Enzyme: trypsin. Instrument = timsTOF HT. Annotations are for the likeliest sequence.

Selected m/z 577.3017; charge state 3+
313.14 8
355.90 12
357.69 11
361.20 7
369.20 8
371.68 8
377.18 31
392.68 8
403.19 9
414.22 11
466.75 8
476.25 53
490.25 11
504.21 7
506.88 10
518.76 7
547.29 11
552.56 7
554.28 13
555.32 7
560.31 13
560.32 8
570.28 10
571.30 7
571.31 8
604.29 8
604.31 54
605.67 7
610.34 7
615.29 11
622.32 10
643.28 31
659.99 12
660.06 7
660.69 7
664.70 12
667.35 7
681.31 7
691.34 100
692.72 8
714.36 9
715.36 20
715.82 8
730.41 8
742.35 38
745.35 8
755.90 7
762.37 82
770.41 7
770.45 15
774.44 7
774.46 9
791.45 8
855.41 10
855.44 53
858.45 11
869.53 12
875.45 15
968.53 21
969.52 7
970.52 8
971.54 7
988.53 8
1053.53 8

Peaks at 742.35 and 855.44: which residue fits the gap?
Gap: 113.09 | Match: leucine or isoleucine (L/I) | Residue mass: 113.08

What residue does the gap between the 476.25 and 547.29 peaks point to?
The observed gap, 71.04, agrees with the residue mass of alanine (A), 71.04.

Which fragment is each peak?
313.14 (b6-H2O++) | 371.68 (b7++) | 377.18 (y3) | 476.25 (y4) | 547.29 (y5) | 571.30 (precursor-H2O+++) | 604.31 (y6) | 615.29 (a6) | 643.28 (b6) | 691.34 (y7) | 714.36 (a7) | 742.35 (b7) | 745.35 (y8-NH3) | 762.37 (y8) | 791.45 (b8-CH4SO) | 855.44 (b8) | 875.45 (y9) | 968.53 (b9) | 970.52 (y10-H2O) | 988.53 (y10)

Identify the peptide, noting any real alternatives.
STLM[Oxidation]GHVLIASGAVSDR
Est. probability: 99%

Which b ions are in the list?
b6, b7, b8 and b9.

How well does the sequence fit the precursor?
Calc. m/z 577.3016, error +0.2 ppm.